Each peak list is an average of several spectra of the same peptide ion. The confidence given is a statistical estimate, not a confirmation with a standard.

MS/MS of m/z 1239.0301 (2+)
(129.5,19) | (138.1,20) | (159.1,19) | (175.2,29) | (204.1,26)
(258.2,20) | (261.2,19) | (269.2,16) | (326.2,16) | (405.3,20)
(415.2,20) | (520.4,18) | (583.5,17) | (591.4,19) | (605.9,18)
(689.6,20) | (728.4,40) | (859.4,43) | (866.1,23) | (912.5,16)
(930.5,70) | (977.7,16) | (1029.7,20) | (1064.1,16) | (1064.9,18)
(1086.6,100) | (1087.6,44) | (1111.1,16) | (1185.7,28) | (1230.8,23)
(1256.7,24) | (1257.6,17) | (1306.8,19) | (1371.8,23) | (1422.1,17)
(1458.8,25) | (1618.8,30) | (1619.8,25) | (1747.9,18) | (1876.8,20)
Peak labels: 159.1 imm(W) | 175.2 y1 | 326.2 b3-H2O | 405.3 y3 | 415.2 b4 | 520.4 y4 | 591.4 y5 | 728.4 y6 | 859.4 y7 or b7 | 912.5 y8-H2O | 930.5 y8 | 1029.7 y9 | 1086.6 y10 | 1087.6 y10 isotope | 1185.7 y11 | 1256.7 y12 | 1257.6 y12 isotope | 1371.8 y13 | 1458.8 y14 | 1618.8 y15 | 1619.8 y15 isotope | 1747.9 y16 | 1876.8 y17
Match: EDVAWEEC[+57.0215]SDAVGVAMHADVMR
Chance of being right: 0.99
Mods: carbamidomethylation on C8; Formula: C102H157N29O37S3; Intensity explained: 68%; Order not fixed by the main ion series: E1-A4, A15-M16, V20-M21

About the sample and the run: The sample comes from Zea mays. The data were collected using HCD fragmentation. Expect fragment mass errors of up to 0.5 m/z.